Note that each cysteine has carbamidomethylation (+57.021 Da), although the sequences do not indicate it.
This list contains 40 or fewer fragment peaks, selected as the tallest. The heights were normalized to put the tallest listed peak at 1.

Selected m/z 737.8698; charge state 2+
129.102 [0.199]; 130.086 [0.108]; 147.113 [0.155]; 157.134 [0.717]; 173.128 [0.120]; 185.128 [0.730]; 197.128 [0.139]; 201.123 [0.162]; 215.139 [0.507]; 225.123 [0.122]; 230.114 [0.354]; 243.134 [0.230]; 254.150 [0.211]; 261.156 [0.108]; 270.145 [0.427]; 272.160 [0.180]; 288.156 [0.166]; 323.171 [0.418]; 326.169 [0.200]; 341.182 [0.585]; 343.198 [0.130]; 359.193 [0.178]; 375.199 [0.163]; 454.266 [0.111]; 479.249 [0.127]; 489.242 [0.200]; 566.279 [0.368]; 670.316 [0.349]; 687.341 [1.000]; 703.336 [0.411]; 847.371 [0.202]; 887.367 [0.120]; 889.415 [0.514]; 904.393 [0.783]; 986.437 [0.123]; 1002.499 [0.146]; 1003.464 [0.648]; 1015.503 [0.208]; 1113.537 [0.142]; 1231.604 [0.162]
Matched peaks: y1 +K at 147.113, y2 +N at 261.156, y3 +N at 375.199, y4 +N at 489.242, y6 +PT at 687.341, y7 +C at 847.371, y8 +G at 904.393, y9 +V at 1003.464, b2 +AL at 185.128, b3 +S at 272.160, b4 +S at 359.193, y1-H2O at 129.102, y1-NH3 at 130.086, y6-NH3 at 670.316, y8-NH3 at 887.367, y9-NH3 at 986.437, b3-H2O at 254.150, b4-H2O at 341.182, b5-H2O at 454.266, a2 at 157.134, internal-LS-CO at 173.128, internal-LS at 201.123, internal-LSS-H2O at 270.145, internal-LSS at 288.156
Putative peptide: ALSSIVGCPTNNNK (confidence 0.99)
Modifications: only the fixed ones
Molecular formula: C60H103N19O22S
Calculated mass: 1473.7246 Da
Precursor error: +0.3 ppm
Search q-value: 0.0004
Precursor neutral mass: 1473.725 Da
Residues the ladder does not order: A1-L2, P9-T10

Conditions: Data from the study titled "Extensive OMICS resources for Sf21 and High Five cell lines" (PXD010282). Species listed for the study: Spodoptera frugiperda and Trichoplusia ni. The sample: strain: Sf21; material: cells; extract: tryptic peptides, high pH reversed-phase prefractionated; method: MaxQuant Andromeda peak list, HCD FTMS. Digestion protease: trypsin. Where isotope peaks gave a fragment's charge, it was converted to its singly charged m/z.